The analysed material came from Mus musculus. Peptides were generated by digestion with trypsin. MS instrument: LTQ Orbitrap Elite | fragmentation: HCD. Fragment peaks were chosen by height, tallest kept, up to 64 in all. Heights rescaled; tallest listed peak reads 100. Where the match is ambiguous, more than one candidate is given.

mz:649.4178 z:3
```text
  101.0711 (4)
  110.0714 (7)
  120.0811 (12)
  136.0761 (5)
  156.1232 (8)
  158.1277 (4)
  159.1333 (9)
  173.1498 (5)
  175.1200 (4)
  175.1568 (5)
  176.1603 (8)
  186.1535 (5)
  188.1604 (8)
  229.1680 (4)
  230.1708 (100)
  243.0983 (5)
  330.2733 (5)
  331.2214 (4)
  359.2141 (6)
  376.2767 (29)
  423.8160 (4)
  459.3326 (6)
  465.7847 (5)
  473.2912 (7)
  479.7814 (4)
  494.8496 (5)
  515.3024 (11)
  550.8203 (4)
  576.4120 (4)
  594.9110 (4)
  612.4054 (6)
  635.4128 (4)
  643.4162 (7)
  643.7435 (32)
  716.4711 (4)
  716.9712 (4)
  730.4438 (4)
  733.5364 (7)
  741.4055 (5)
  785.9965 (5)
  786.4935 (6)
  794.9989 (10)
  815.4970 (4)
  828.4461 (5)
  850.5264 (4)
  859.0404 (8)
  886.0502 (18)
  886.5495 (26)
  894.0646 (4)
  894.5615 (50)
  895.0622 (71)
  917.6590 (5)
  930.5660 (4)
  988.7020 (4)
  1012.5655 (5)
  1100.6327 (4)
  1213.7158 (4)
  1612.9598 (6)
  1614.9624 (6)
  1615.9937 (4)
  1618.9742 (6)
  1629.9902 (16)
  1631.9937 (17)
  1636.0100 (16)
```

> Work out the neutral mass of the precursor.
1945.232 Da, where the mass equals 3 times (m/z − 1.00728).

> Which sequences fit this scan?
#1 (+229.16)-ERSGVSLAALK(+229.16)K(+229.16) 0.99

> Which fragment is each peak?
  230.1708 intact tag
  331.2214 a1
  359.2141 b1
  376.2767 y1
  423.8160 y3 2+
  459.3326 y4 2+
  479.7814 b7 2+
  494.8496 y5 2+
  515.3024 b8 2+
  550.8203 b9 2+
  594.9110 y7 2+
  643.4162 parent-H2O 3+
  643.7435 parent-NH3 3+
  716.4711 y10 2+
  716.9712 y10 2+ isotope
  733.5364 y2
  741.4055 b5-NH3
  785.9965 b11 2+
  786.4935 b11 2+ isotope
  828.4461 b6-NH3
  917.6590 y4
  988.7020 y5
  1012.5655 b8-NH3
  1100.6327 b9
  1213.7158 b10

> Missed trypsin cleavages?
2, C-terminal to R2 and K11.

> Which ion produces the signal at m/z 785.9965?
The ion b11 2+ gives the peak at m/z 785.9965; it corresponds to the first 11 residues (ERSGVSLAALK), charge 2+.